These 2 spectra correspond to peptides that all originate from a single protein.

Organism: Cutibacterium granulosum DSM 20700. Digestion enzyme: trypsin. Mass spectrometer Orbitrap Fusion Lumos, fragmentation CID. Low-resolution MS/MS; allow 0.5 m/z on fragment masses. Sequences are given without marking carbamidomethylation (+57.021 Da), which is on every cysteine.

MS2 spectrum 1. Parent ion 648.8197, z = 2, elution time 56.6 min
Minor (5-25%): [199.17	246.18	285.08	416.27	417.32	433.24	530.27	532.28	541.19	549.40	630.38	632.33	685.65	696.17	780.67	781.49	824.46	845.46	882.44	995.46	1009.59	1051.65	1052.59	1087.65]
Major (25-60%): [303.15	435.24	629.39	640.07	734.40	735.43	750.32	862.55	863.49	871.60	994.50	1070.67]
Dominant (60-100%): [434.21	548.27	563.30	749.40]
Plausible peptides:
- DTAFLVSEMGAR (confidence 99%)
Fragment annotation:
y2: 246.18
y3: 303.15
y4: 434.21
y5: 563.30
y7: 749.40
y8: 862.55
y9: 1009.59
b5: 548.27
b7: 734.40
b9: 994.50
b10: 1051.65
y4-H2O: 416.27
y6-H2O: 632.33
b2-H2O: 199.17
b5-H2O: 530.27
b6-H2O: 629.39
y4-NH3 or b4-H2O: 417.32
b8-H2O or y8-NH3: 845.46
prec-H2O^2: 640.07
b5 13C: 549.40
b6-H2O 13C: 630.38
y7 13C: 750.32
b9 13C: 995.46
b10 13C: 1052.59

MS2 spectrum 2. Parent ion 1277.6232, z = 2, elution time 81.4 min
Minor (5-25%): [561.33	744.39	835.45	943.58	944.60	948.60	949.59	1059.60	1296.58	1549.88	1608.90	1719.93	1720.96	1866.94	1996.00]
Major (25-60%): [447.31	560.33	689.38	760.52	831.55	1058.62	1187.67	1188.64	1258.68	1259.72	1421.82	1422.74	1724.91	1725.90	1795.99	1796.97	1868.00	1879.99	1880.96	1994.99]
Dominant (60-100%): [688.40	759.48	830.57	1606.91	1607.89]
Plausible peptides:
- GFDEILCIGQYAEDLAAGAISAGGR (confidence 99%)
Fragment annotation:
y5: 447.31
y6: 560.33
y8: 688.40
y9: 759.48
y10: 830.57
y11: 943.58
y12: 1058.62
y13: 1187.67
y14: 1258.68
y15: 1421.82
y16: 1549.88
y17: 1606.91
y18: 1719.93
y19: 1879.99
b7: 835.45
b8: 948.60
b11: 1296.58
b15: 1724.91
b16: 1795.99
b17: 1866.94
b19: 1994.99
y8 13C: 689.38
y9 13C: 760.52
y10 13C: 831.55
y11 13C: 944.60
y12 13C: 1059.60
y13 13C: 1188.64
y14 13C: 1259.72
y15 13C: 1422.74
y17 13C: 1607.89
y18 13C: 1720.96
b15 13C: 1725.90
b16 13C: 1796.97
y19 13C: 1880.96
b19 13C: 1996.00

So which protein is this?
UDP-N-acetylmuramoyl-tripeptide--D-alanyl-D-alanine ligase (H641_06528, U1EWT3).

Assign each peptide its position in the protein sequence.
DTAFLVSEMGAR (122-133), GFDEILCIGQYAEDLAAGAISAGGR (381-405).

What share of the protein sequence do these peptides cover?
Coverage: 37 of 455 residues, 8%.